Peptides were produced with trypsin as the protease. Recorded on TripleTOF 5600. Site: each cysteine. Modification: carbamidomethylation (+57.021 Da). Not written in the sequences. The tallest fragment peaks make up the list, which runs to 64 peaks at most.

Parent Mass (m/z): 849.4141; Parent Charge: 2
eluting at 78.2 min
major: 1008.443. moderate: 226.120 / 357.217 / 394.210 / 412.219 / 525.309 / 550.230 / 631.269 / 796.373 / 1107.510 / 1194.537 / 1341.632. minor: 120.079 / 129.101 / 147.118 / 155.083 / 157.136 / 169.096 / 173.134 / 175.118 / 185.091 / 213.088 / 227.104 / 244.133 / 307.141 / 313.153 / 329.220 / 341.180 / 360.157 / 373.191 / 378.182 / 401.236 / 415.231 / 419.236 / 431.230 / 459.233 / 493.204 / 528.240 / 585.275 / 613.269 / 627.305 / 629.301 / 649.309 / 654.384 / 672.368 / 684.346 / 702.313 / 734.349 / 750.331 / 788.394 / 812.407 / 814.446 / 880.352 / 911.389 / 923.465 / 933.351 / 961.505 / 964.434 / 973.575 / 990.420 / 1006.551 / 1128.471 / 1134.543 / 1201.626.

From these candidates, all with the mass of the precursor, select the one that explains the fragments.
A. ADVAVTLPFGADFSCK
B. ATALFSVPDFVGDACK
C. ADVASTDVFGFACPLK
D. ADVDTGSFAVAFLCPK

ATALFSVPDFVGDACK, candidate B.

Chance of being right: 0.99
Labelled peaks: 120.079 is imm. F; 129.101 is y1-H2O; 155.083 is b2-H2O; 185.091 is int(PD-CO); 213.088 is int(PD); 226.120 is b3-H2O; 244.133 is b3; 307.141 is y2; 329.220 is a4; 357.217 is b4; 360.157 is int(PDF); 378.182 is y3; 431.230 is int(FSVP); 493.204 is y4; 550.230 is y5; 631.269 is int(PDFVGD); 649.309 is y6; 672.368 is b7-H2O; 796.373 is y7; 911.389 is y8; 990.420 is y9-H2O; 1008.443 is y9; 1107.510 is y10; 1194.537 is y11; 1341.632 is y12